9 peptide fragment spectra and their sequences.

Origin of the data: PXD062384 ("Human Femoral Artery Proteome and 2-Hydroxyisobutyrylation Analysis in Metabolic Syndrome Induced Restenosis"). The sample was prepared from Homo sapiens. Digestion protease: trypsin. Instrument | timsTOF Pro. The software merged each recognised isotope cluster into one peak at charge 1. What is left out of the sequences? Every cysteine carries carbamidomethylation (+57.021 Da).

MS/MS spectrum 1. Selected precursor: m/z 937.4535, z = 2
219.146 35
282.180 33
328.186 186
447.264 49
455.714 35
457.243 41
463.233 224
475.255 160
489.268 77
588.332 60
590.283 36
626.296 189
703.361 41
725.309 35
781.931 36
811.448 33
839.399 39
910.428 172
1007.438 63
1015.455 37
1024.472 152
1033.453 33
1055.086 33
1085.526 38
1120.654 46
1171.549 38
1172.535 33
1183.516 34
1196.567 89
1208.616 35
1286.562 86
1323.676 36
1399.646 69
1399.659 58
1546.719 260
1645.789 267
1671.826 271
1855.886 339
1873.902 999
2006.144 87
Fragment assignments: y4+ (463.233), y5+ (626.296), y7+ (910.428), y7++ (455.714), y8+ (1024.472), y9+ (1171.549), y10+ (1286.562), y11+ (1399.646), y12+ (1546.719), y13+ (1645.789), b3+ (328.186), b4+ (475.255), b5+ (588.332), b6+ (703.361), y8-NH3+ (1007.438), b4-H2O+ (457.243), prec+ (1873.902)
Best match: EVVFLDFNHFYGMQK (prob. 99%)

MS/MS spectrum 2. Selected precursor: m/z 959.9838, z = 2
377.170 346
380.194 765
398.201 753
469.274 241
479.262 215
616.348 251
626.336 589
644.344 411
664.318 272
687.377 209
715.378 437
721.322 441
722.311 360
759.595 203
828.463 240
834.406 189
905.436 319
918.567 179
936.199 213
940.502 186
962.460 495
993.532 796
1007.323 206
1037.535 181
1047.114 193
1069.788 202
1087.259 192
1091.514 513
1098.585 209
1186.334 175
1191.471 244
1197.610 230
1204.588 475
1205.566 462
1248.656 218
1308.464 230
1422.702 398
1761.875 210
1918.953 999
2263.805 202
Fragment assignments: y3+ (377.170), y7+ (721.322), y8+ (834.406), y9+ (905.436), y10+ (962.460), y11+ (1091.514), y12+ (1204.588), y14+ (1422.702), b5+ (398.201), b7+ (644.344), b8+ (715.378), b9+ (828.463), b5-H2O+ (380.194), b6-H2O+ (479.262), b7-H2O+ (626.336), a7+ (616.348), prec+ (1918.953)
Best match: TGPAAVFALEGALGGVMDDK (prob. 99%)

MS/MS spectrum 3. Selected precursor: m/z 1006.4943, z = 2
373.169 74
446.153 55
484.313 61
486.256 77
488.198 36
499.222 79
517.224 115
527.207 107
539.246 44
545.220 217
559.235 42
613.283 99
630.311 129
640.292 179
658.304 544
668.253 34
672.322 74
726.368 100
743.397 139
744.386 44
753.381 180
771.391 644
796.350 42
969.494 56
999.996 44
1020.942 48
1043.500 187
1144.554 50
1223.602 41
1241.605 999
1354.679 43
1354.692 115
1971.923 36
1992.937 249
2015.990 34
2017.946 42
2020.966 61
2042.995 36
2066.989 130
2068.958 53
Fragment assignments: y10+ (1043.500), y11+ (1144.554), y12+ (1241.605), y13+ (1354.679), b5+ (446.153), b6+ (545.220), b7+ (658.304), b8+ (771.391), b10+ (969.494), y6-NH3+ (672.322), y12-H2O+ (1223.602), b6-H2O+ (527.207), b7-H2O+ (640.292), b8-H2O+ (753.381), a6+ (517.224), a7+ (630.311), a8+ (743.397)
Best match: GDDTGVLLPTPGEAQDADLK (prob. 90%)

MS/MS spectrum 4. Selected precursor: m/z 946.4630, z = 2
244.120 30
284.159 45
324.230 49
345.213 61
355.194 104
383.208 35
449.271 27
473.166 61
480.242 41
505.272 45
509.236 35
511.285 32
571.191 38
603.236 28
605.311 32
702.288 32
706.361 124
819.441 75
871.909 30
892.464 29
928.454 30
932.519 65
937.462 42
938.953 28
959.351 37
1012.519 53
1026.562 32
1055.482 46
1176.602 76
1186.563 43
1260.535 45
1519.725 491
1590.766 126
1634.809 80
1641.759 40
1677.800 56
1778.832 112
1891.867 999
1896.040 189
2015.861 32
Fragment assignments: y5+ (605.311), y6+ (706.361), y7+ (819.441), y8+ (932.519), y10+ (1176.602), y13+ (1519.725), y14+ (1590.766), y15+ (1677.800), y16+ (1778.832), b11+ (1186.563), b3-H2O+ (284.159), b4-H2O+ (355.194), b10-H2O+ (1055.482), prec-H2O++ (937.462), int(PDME) (473.166)
Best match: ITSAPDMEDILTESEIK (prob. 99%)

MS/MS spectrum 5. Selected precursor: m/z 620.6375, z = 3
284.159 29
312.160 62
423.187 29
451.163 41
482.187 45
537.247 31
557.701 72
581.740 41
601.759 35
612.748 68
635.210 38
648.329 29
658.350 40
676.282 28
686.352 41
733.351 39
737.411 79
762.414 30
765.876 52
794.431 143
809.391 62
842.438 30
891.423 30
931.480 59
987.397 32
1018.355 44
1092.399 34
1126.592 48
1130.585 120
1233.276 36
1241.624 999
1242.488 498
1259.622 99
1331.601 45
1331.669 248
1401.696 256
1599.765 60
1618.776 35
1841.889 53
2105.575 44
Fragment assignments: y7+ (737.411), y8+ (794.431), y9+ (931.480), y11+ (1130.585), y12+ (1259.622), y14+ (1401.696), y15++ (765.876), y16++ (809.391), y12-H2O+ (1241.624), y16-H2O+ (1599.765), b3-H2O+ (312.160)
Best match: ELSEAAEAQHGPHSAVAR (prob. 90%)

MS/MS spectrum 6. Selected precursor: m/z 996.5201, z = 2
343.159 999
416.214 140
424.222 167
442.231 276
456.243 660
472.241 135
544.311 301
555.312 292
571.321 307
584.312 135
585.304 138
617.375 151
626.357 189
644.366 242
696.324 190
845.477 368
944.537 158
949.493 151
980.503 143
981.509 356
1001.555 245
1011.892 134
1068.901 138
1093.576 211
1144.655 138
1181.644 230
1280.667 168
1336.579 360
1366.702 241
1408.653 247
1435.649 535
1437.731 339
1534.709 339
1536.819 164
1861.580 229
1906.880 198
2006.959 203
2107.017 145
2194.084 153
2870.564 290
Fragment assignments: y9+ (980.503), y10+ (1093.576), y13+ (1366.702), y14+ (1437.731), y15+ (1536.819), b3+ (343.159), b4+ (456.243), b5+ (555.312), b6+ (626.357), int(SITN) (416.214)
Best match: NDLLVAADSITNTMSSLVK (prob. 90%)

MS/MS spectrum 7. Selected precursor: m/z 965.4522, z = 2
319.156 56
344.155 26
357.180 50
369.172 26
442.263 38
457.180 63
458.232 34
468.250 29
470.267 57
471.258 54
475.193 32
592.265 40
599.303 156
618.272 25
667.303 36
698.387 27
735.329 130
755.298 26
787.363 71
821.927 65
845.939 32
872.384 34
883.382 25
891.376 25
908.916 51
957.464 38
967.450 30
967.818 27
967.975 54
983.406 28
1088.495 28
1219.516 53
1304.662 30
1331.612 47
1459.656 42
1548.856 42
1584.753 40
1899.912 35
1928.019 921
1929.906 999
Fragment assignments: y6+ (735.329), y7+ (872.384), y11+ (1331.612), y13++ (787.363), y15++ (908.916), b3+ (357.180), b4+ (470.267), b5+ (599.303), y8-NH3+ (983.406), b15-H2O++ (883.382), prec+ (1929.906)
Best match: IENLELMSQHGCNAWK (prob. 90%)

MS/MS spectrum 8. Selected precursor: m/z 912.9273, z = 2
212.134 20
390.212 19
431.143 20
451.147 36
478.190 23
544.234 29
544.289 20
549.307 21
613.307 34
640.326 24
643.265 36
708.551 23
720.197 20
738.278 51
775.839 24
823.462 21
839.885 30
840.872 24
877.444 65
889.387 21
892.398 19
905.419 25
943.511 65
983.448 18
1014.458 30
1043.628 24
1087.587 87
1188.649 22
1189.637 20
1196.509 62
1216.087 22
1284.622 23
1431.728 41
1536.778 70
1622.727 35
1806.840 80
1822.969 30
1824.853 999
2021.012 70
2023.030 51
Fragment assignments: y3+ (390.212), y8+ (877.444), y10+ (1087.587), y10++ (544.289), y11+ (1188.649), y13+ (1431.728), b4+ (451.147), b6+ (738.278), b15++ (839.885), prec+ (1824.853)
Best match: DYDGWTPLHAAAHWGK (prob. 90%)

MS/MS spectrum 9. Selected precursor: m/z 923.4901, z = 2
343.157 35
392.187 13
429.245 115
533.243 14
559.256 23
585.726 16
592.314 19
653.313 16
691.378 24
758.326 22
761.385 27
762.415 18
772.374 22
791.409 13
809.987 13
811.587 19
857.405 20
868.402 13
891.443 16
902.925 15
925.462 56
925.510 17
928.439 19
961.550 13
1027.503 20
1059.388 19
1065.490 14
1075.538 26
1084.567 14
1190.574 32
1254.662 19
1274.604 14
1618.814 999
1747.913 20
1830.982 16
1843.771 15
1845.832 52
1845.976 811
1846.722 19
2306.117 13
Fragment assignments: y4+ (429.245), y5+ (592.314), y6+ (691.378), y7+ (762.415), y14++ (761.385), y15+ (1618.814), b10+ (1084.567), b12+ (1254.662), prec+ (1845.976)
Best match: VKPPEGYDVVAVYPNAK (prob. 90%)